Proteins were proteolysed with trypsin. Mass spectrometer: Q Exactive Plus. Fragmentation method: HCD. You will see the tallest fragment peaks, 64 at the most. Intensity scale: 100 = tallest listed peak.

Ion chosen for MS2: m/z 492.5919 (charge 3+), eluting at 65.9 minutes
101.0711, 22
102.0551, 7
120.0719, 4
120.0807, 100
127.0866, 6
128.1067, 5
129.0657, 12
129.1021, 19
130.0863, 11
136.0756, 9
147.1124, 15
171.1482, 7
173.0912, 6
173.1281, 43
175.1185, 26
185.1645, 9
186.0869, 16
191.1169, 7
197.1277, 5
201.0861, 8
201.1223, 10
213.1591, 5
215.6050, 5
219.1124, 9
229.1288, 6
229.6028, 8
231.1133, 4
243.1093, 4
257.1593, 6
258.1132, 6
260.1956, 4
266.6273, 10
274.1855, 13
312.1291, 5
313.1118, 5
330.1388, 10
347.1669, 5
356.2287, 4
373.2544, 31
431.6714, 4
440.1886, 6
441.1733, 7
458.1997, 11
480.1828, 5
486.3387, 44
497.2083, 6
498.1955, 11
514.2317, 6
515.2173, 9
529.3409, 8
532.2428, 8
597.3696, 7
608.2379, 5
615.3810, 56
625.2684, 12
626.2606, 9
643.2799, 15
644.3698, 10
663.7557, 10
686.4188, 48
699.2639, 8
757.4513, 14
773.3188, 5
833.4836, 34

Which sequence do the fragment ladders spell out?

The neutral mass is 1474.754 Da for the 3+ precursor at m/z 492.5919.

Start at 19.018 (water plus a proton) and follow the y series from the C-terminus:
y1 175.1185: +156.1007 = R
y2 274.1855: +99.0670 = V
y3 373.2544: +99.0689 = V
y4 486.3387: +113.0843 = L/I
y5 615.3810: +129.0423 = E
y6 686.4188: +71.0378 = A
y7 833.4836: +147.0648 = F
MH+ - last y ion: 642.28 = an unresolved gap

The b series goes from the N-terminus, and its starting value is a proton (1.007):
b(n) 330.1388: +329.1315 = an unresolved gap
b(n) 458.1997: +128.0609 = Q
b(n) 515.2173: +57.0176 = G
b(n) 643.2799: +128.0626 = Q

From these steps alone: {329.1315}QGQFAELVVR. L = Leu or Ile.

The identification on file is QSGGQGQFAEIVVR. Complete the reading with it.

The gap of 329.1315 is QSGG, calculated 329.134.
Peptide mass: 1474.753 Da (calculated).

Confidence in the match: 99%
Assigned peaks:
m/z 175.1185: y1 +R
m/z 274.1855: y2 +V
m/z 373.2544: y3 +V
m/z 486.3387: y4 +I
m/z 615.3810: y5 +E
m/z 686.4188: y6 +A
m/z 833.4836: y7 +F
m/z 330.1388: b4
m/z 458.1997: b5 +Q
m/z 515.2173: b6 +G
m/z 643.2799: b7 +Q
m/z 257.1593: y2-NH3
m/z 356.2287: y3-NH3
m/z 597.3696: y5-H2O
m/z 312.1291: b4-H2O
m/z 313.1118: b4-NH3
m/z 440.1886: b5-H2O
m/z 441.1733: b5-NH3
m/z 497.2083: b6-H2O
m/z 498.1955: b6-NH3
m/z 625.2684: b7-H2O
m/z 626.2606: b7-NH3
m/z 773.3188: b8-NH3
m/z 101.0711: a1
m/z 173.0912: internal-AE-CO
m/z 185.1645: internal-IV-CO
m/z 186.0869: internal-GQ
m/z 191.1169: internal-FA-CO
m/z 201.0861: internal-AE
m/z 213.1591: internal-IV
m/z 219.1124: internal-FA
m/z 243.1093: internal-GGQ
m/z 102.0551: immonium E
m/z 120.0807: immonium F